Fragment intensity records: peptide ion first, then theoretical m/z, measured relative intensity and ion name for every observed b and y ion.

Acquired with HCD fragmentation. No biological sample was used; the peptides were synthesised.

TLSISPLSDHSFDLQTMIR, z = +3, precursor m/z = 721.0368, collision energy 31
175.119 188 "y_1"
215.139 702 "b_2"
288.203 50 "y_2"
302.171 231 "b_3"
419.243 56 "y_3"
502.287 24 "b_5"
520.291 120 "y_4"
624.314 147 "y_10++"
648.350 102 "y_5"
681.827 50 "y_11++"
725.343 214 "y_12++"
761.434 291 "y_6"
781.885 345 "y_13++"
821.410 150 "b_15++"
830.412 999 "y_14++"
873.928 919 "y_15++"
876.461 129 "y_7"
930.470 123 "y_16++"
937.454 6 "b_17++"
973.986 881 "y_17++"
1023.529 177 "y_8"
1030.528 18 "y_18++"
1110.561 314 "y_9"
1247.620 175 "y_10"
1362.647 86 "y_11"
1449.679 109 "y_12"
1562.763 39 "y_13"
1659.816 35 "y_14"
1746.848 10 "y_15"

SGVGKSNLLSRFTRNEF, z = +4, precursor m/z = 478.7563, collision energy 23
145.061 171 "b_2"
166.086 407 "y_1"
244.129 57 "b_3"
295.129 14 "y_2"
315.664 8 "b_7++"
390.540 17 "y_9+++"
407.198 10 "y_6++"
429.246 13 "b_5"
472.264 56 "b_10++"
528.765 192 "y_8++"
537.958 33 "y_13+++"
556.965 999 "y_14+++"
582.980 33 "b_16+++"
585.307 280 "y_9++"
589.988 937 "y_15+++"
608.995 759 "y_16+++"
630.321 52 "b_7"
641.849 59 "y_10++"
698.870 21 "y_11++"
742.386 98 "y_12++"
743.405 48 "b_8"
834.944 29 "y_14++"

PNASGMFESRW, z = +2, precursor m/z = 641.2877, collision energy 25
205.097 999 "y_1"
212.103 118 "b_2"
283.140 94 "b_3"
361.198 12 "y_2"
370.172 32 "b_4"
427.194 12 "b_5"
448.230 43 "y_3"
539.243 126 "b_10++"
577.273 51 "y_4"
724.341 75 "y_5"
834.345 12 "b_8"
855.382 46 "y_6"
999.435 122 "y_8"
1070.472 152 "y_9"
1184.515 71 "y_10"

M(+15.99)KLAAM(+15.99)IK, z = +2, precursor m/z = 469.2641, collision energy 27
147.113 332 "y_1"
260.197 209 "y_2"
276.138 464 "b_2"
339.669 109 "b_6++"
389.222 370 "b_3"
395.746 95 "y_7++"
407.232 106 "y_3"
460.259 227 "b_4"
478.269 227 "y_4"
531.296 97 "b_5"
549.307 704 "y_5"
662.391 999 "y_6"
678.331 197 "b_6"
790.486 91 "y_7"
791.415 134 "b_7"

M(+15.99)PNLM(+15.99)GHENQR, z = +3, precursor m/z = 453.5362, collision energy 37
175.119 222 "y_1"
245.095 60 "b_2"
303.178 163 "y_2"
342.165 362 "y_5++"
359.138 16 "b_3"
370.675 280 "y_6++"
407.173 19 "b_7++"
417.220 486 "y_3"
444.193 130 "y_7++"
472.222 17 "b_4"
500.735 76 "y_8++"
546.263 999 "y_4"
557.757 67 "y_9++"
606.283 18 "y_10++"
683.322 168 "y_5"
740.343 415 "y_6"
887.379 66 "y_7"

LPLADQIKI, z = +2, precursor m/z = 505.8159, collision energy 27
132.102 22 "y_1"
211.144 144 "b_2"
260.197 81 "y_2"
324.228 28 "b_3"
373.281 15 "y_3"
395.265 14 "b_4"
400.747 13 "y_7++"
440.269 22 "b_8++"
449.274 999 "y_8++"
501.340 22 "y_4"
510.292 18 "b_5"
616.366 50 "y_5"
638.351 118 "b_6"
687.404 179 "y_6"
751.435 79 "b_7"
800.488 235 "y_7"
879.530 16 "b_8"
897.540 156 "y_8"

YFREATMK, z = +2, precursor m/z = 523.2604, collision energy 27
147.113 725 "y_1"
278.153 293 "y_2"
311.139 42 "b_2"
379.201 88 "y_3"
384.687 47 "b_6++"
441.729 87 "y_7++"
450.238 87 "y_4"
467.240 46 "b_3"
579.281 55 "y_5"
596.283 108 "b_4"
667.320 125 "b_5"
735.382 93 "y_6"
768.367 589 "b_6"
899.408 999 "b_7"

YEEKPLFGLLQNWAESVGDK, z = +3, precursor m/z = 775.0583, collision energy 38
147.113 284 "y_1"
262.140 132 "y_2"
293.113 537 "b_2"
319.161 817 "y_3"
418.230 344 "y_4"
422.156 226 "b_3"
505.262 812 "y_5"
539.284 147 "b_9++"
550.251 77 "b_4"
634.304 592 "y_6"
705.341 999 "y_7"
760.388 153 "b_6"
891.421 430 "y_8"
964.477 465 "b_8"
1005.464 485 "y_9"
1077.562 328 "b_9"
1133.522 173 "y_10"
1190.646 99 "b_10"

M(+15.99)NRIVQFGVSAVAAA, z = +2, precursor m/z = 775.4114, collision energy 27
161.092 380 "y_2"
402.235 215 "y_5"
481.747 517 "b_8++"
531.282 999 "b_9++"
574.798 631 "b_10++"
610.316 509 "b_11++"
630.339 275 "b_5"
659.850 789 "b_12++"
695.369 519 "b_13++"
730.888 535 "b_14++"
758.398 284 "b_6"
1061.556 490 "b_9"
1219.625 329 "b_11"